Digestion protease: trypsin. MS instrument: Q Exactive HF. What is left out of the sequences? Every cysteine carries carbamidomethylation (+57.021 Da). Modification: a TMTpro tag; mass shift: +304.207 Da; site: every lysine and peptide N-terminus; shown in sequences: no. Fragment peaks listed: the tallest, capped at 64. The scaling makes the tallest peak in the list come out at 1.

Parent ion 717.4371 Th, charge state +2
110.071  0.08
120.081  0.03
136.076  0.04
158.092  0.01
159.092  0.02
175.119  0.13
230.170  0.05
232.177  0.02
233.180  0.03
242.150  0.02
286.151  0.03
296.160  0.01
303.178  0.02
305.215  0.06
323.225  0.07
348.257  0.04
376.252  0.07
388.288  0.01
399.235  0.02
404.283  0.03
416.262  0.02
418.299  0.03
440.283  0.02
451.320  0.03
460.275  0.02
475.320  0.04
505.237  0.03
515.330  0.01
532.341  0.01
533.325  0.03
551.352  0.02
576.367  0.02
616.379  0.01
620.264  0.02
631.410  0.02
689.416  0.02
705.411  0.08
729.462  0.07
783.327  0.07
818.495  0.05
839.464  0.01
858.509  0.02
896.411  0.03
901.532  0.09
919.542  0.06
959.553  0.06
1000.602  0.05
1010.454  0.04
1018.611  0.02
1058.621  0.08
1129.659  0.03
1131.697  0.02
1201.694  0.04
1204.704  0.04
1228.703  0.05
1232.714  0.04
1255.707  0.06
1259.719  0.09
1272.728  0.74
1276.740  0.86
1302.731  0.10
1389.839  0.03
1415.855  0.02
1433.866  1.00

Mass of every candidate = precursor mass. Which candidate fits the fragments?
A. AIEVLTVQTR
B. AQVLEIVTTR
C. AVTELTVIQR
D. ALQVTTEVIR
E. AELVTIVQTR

C fits best. Matched b and y ions per candidate: 3 for A, 3 for B, 17 for C, 3 for D and 5 for E.

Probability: 99%
What each peak is: y1-NH3+ at 158.092, y1+ at 175.119, y2-NH3+ at 286.151, y2+ at 303.178, tag ion at 305.215, a1+ at 348.257, b1+ at 376.252, y3-NH3+ at 399.235, y3+ at 416.262, b2+ at 475.320, y4+ at 515.330, b3+ at 576.367, y5+ at 616.379, b4+ at 705.411, y6+ at 729.462, b5+ at 818.495, y7+ at 858.509, b6-H2O+ at 901.532, b6+ at 919.542, y8+ at 959.553, b7-H2O+ at 1000.602, b7+ at 1018.611, y9+ at 1058.621, b8+ at 1131.697, parent+ at 1433.866